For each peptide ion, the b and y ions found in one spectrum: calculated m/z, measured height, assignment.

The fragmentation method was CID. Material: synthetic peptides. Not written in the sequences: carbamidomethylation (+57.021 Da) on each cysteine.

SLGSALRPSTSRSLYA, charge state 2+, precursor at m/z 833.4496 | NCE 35
- 253.118 [31] y2
- 258.145 [15] b3
- 345.177 [10] b4
- 366.202 [5] y3
- 391.730 [3] b8^2+
- 416.214 [30] b5
- 435.246 [3] b9^2+
- 453.234 [8] y4
- 491.254 [12] y9^2+
- 529.285 [46] b11^2+
- 529.298 [46] b6
- 569.304 [68] y10^2+
- 607.336 [282] b12^2+
- 609.336 [34] y5
- 625.846 [49] y11^2+
- 650.852 [117] b13^2+
- 661.365 [92] y12^2+
- 685.399 [405] b7
- 696.367 [99] y6
- 704.881 [42] y13^2+
- 707.394 [94] b14^2+
- 733.392 [81] y14^2+
- 782.452 [62] b8
- 788.926 [522] b15^2+
- 869.484 [35] b9
- 884.447 [35] y8
- 970.532 [43] b10
- 981.500 [999] y9
- 1057.564 [49] b11
- 1137.601 [25] y10
- 1213.665 [39] b12
- 1250.685 [78] y11
- 1300.697 [1] b13
- 1321.722 [21] y12
- 1408.754 [2] y13
- 1413.781 [7] b14
- 1465.776 [5] y14

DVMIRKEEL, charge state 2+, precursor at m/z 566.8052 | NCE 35
- 215.103 [153] b2
- 261.145 [34] y2
- 308.168 [2] b5^2+
- 337.695 [8] y5^2+
- 346.143 [98] b3
- 372.215 [29] b6^2+
- 390.187 [10] y3
- 394.237 [154] y6^2+
- 436.737 [121] b7^2+
- 459.758 [676] y7^2+
- 501.258 [343] b8^2+
- 509.292 [999] y8^2+
- 518.282 [89] y4
- 615.328 [102] b5
- 674.383 [259] y5
- 743.423 [192] b6
- 787.467 [496] y6
- 872.466 [183] b7
- 918.508 [386] y7
- 1001.508 [14] b8

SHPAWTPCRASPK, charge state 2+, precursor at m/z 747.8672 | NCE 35
- 225.098 [74] b2
- 244.166 [29] y2
- 322.151 [9] b3
- 331.198 [20] y3
- 389.188 [1] b7^2+
- 393.188 [35] b4
- 402.235 [11] y4
- 408.213 [74] y7^2+
- 458.737 [5] y8^2+
- 547.253 [8] b9^2+
- 551.777 [30] y9^2+
- 558.336 [16] y5
- 579.267 [79] b5
- 582.772 [10] b10^2+
- 587.295 [10] y10^2+
- 635.822 [999] y11^2+
- 674.814 [29] b12^2+
- 680.315 [56] b6
- 704.351 [40] y12^2+
- 718.366 [30] y6
- 777.368 [2] b7
- 815.419 [194] y7
- 916.467 [164] y8
- 937.398 [14] b8
- 1093.500 [14] b9
- 1102.546 [85] y9
- 1164.537 [9] b10
- 1173.583 [32] y10
- 1251.569 [57] b11
- 1270.636 [299] y11
- 1348.621 [29] b12

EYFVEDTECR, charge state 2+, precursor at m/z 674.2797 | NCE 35
- 293.113 [85] b2
- 335.150 [131] y2
- 340.637 [1] y5^2+
- 405.158 [1] y6^2+
- 440.182 [121] b3
- 454.693 [28] y7^2+
- 464.192 [122] y3
- 528.227 [175] y8^2+
- 539.250 [90] b4
- 565.240 [224] y4
- 609.758 [17] y9^2+
- 668.293 [1] b5
- 680.267 [248] y5
- 783.320 [29] b6
- 809.309 [999] y6
- 884.367 [25] b7
- 908.378 [344] y7
- 1013.410 [18] b8
- 1055.446 [219] y8
- 1173.440 [10] b9
- 1218.510 [1] y9

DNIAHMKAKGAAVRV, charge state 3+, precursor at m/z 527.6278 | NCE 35
- 187.132 [16] y3^2+
- 230.077 [237] b2
- 258.169 [9] y5^2+
- 274.187 [7] y2
- 276.132 [4] b5^2+
- 286.679 [3] y6^2+
- 343.161 [107] b3
- 350.727 [47] y7^2+
- 373.256 [19] y3
- 386.245 [57] y8^2+
- 405.700 [16] b7^2+
- 414.198 [80] b4
- 441.219 [21] b8^2+
- 444.293 [73] y4
- 450.293 [86] y9^2+
- 505.266 [400] b9^2+
- 515.813 [252] y10^2+
- 551.257 [44] b5
- 569.295 [39] b11^2+
- 572.352 [511] y6
- 584.343 [489] y11^2+
- 604.814 [14] b12^2+
- 619.861 [999] y12^2+
- 654.348 [22] b13^2+
- 676.403 [131] y13^2+
- 682.298 [59] b6
- 700.446 [122] y7
- 733.425 [31] y14^2+
- 771.484 [42] y8
- 810.393 [44] b7
- 881.430 [29] b8
- 899.578 [20] y9
- 1009.525 [1] b9
- 1030.619 [8] y10
- 1238.715 [1] y12

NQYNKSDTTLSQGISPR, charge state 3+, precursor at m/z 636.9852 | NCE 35
- 243.109 [24] b2
- 265.158 [2] y5^2+
- 272.172 [102] y2
- 329.188 [24] y6^2+
- 359.204 [458] y3
- 368.175 [7] b6^2+
- 372.704 [40] y7^2+
- 406.172 [28] b3
- 429.246 [29] y8^2+
- 472.288 [100] y4
- 476.212 [8] b8^2+
- 479.769 [10] y9^2+
- 520.215 [22] b4
- 526.736 [45] b9^2+
- 529.309 [254] y5
- 530.293 [61] y10^2+
- 583.278 [206] b10^2+
- 587.807 [24] y11^2+
- 626.794 [178] b11^2+
- 631.323 [8] y12^2+
- 648.310 [24] b5
- 657.368 [141] y6
- 690.823 [161] b12^2+
- 695.370 [18] y13^2+
- 719.334 [172] b13^2+
- 744.400 [249] y7
- 752.392 [24] y14^2+
- 775.876 [999] b14^2+
- 819.392 [317] b15^2+
- 833.923 [155] y15^2+
- 850.369 [11] b7
- 857.484 [44] y8
- 867.918 [18] b16^2+
- 951.417 [13] b8
- 958.532 [9] y9
- 1052.464 [37] b9
- 1165.548 [24] b10
- 1252.580 [19] b11
- 1437.661 [1] b13

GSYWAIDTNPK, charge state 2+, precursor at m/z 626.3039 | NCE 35
- 244.166 [182] y2
- 287.645 [1] y5^2+
- 308.124 [59] b3
- 344.187 [3] y6^2+
- 358.208 [351] y3
- 459.256 [239] y4
- 472.745 [88] y8^2+
- 494.203 [319] b4
- 554.277 [284] y9^2+
- 565.241 [578] b5
- 574.283 [838] y5
- 597.793 [12] y10^2+
- 678.325 [452] b6
- 687.367 [984] y6
- 758.404 [999] y7
- 793.352 [141] b7
- 894.399 [328] b8
- 944.484 [474] y8
- 1008.442 [235] b9
- 1105.495 [13] b10
- 1107.547 [16] y9

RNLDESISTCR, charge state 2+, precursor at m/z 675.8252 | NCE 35
- 271.151 [25] b2
- 335.150 [18] y2
- 358.172 [4] b6^2+
- 362.176 [2] y6^2+
- 384.235 [43] b3
- 414.714 [4] b7^2+
- 436.197 [24] y3
- 458.230 [10] b8^2+
- 484.211 [3] y8^2+
- 499.262 [862] b4
- 523.229 [58] y4
- 628.305 [177] b5
- 636.313 [41] y5
- 715.337 [62] b6
- 723.345 [241] y6
- 828.421 [168] b7
- 852.388 [999] y7
- 915.453 [81] b8
- 967.415 [80] y8
- 1016.501 [50] b9
- 1080.499 [64] y9
- 1176.531 [60] b10
- 1194.542 [140] y10

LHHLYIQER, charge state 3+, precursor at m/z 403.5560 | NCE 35
- 152.584 [1] y2^2+
- 175.119 [67] y1
- 194.608 [4] b3^2+
- 216.614 [26] y3^2+
- 251.150 [126] b2
- 273.156 [174] y4^2+
- 304.162 [182] y2
- 332.682 [494] b5^2+
- 354.687 [111] y5^2+
- 388.209 [263] b3
- 389.224 [507] b6^2+
- 411.229 [20] y6^2+
- 432.220 [999] y3
- 453.253 [142] b7^2+
- 479.759 [172] y7^2+
- 501.293 [177] b4
- 517.775 [56] b8^2+
- 545.304 [802] y4
- 548.288 [576] y8^2+
- 664.357 [363] b5
- 708.367 [112] y5
- 777.441 [38] b6
- 821.452 [28] y6
- 905.499 [2] b7
- 958.510 [2] y7